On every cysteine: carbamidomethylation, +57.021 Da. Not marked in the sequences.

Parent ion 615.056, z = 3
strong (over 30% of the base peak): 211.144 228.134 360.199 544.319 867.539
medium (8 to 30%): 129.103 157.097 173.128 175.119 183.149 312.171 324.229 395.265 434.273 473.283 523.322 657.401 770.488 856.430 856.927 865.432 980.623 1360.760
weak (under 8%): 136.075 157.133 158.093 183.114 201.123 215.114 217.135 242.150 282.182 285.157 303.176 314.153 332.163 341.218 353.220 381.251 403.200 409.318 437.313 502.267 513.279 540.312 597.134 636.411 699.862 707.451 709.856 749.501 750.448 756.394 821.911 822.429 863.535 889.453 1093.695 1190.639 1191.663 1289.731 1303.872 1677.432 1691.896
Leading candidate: GVALGAAPLLLPLLALGAGR
Confidence: high, 99%
Runners-up: nothing close
Explained intensity: 73% | Protein: Uncharacterized protein (PTTT1_LOCUS9473, A0A8J9SXT2) | Protein positions: 189-208 | Residues the ladder does not order: G1-V2, G5-A7, P8-L9, A18-G19
Fragment matches:
129.103 a2
157.097 b2
158.093 y1-NH3
175.119 y1
183.149 int. PL-CO
211.144 int. PL
215.114 y2-NH3
228.134 b3
242.150 int. ALG
282.182 int. APL
303.176 y3
324.229 int. PLL
341.218 b4
353.220 int. AAPL
360.199 y4
395.265 int. APLL
434.273 y9²⁺
437.313 int. PLLL
473.283 y5
540.312 b7
544.319 y6
657.401 y7
750.448 b9
770.488 y8
863.535 b10
867.539 y9
980.623 y10

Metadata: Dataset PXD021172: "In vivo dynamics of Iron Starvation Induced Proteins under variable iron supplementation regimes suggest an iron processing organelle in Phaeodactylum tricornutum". The sample analysed here came from Phaeodactylum tricornutum. Sample details: material: cells. The digesting enzyme was trypsin. Data acquired on Q Exactive Plus.